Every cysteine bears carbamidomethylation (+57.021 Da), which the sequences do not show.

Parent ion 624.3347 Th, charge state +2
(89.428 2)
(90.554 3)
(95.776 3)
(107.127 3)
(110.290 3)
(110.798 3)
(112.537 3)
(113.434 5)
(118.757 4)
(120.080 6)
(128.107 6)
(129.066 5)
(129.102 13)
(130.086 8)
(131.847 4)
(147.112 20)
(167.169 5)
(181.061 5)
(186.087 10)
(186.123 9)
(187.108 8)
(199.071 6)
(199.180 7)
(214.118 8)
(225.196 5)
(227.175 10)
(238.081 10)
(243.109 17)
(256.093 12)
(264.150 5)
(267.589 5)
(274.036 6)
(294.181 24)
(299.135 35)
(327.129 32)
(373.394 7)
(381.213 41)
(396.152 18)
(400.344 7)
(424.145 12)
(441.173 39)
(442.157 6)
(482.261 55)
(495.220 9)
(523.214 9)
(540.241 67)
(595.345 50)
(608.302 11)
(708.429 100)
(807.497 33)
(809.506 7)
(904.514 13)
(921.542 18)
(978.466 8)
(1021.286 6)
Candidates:
- (pyro)-ESGANVLLTSFK, probability 0.75
Neutral mass: 1246.655 Da
Fragment matches:
(89.428 2) ?
(90.554 3) ?
(95.776 3) ?
(107.127 3) ?
(110.290 3) ?
(110.798 3) ?
(112.537 3) ?
(113.434 5) ?
(118.757 4) ?
(120.080 6) Imm-F
(128.107 6) ?
(129.066 5) int(GA)
(129.102 13) y1-H2O+
(130.086 8) y1-NH3+
(131.847 4) ?
(147.112 20) y1+
(167.169 5) ?
(181.061 5) b2-H2O+
(186.087 10) int(AN)
(186.123 9) int(NV-CO)
(187.108 8) ?
(199.071 6) b2+
(199.180 7) int(LL-CO)
(214.118 8) int(NV)
(225.196 5) ?
(227.175 10) int(LL)
(238.081 10) b3-H2O+
(243.109 17) int(GAN)
(256.093 12) b3+
(264.150 5) ?
(267.589 5) ?
(274.036 6) ?
(294.181 24) y2+
(299.135 35) a4+
(327.129 32) b4+
(373.394 7) ?
(381.213 41) y3+
(396.152 18) ?
(400.344 7) ?
(424.145 12) b5-NH3+
(441.173 39) b5+
(442.157 6) ?
(482.261 55) y4+
(495.220 9) ?
(523.214 9) b6-NH3+
(540.241 67) b6+
(595.345 50) y5+
(608.302 11) ?
(708.429 100) y6+
(807.497 33) y7+
(809.506 7) ?
(904.514 13) y8-NH3+
(921.542 18) y8+
(978.466 8) ?
(1021.286 6) ?

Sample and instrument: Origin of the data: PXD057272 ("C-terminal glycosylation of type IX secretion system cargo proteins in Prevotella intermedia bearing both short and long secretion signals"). Sample: Prevotella intermedia ATCC 25611 = DSM 20706. The sample: strain: ATCC 25611; medium: brain-heart infusion and tryptic soy broth with hemin, vitamin K and cysteine; time: 24 h growth. Enzyme: trypsin. Measured on Orbitrap Fusion Lumos.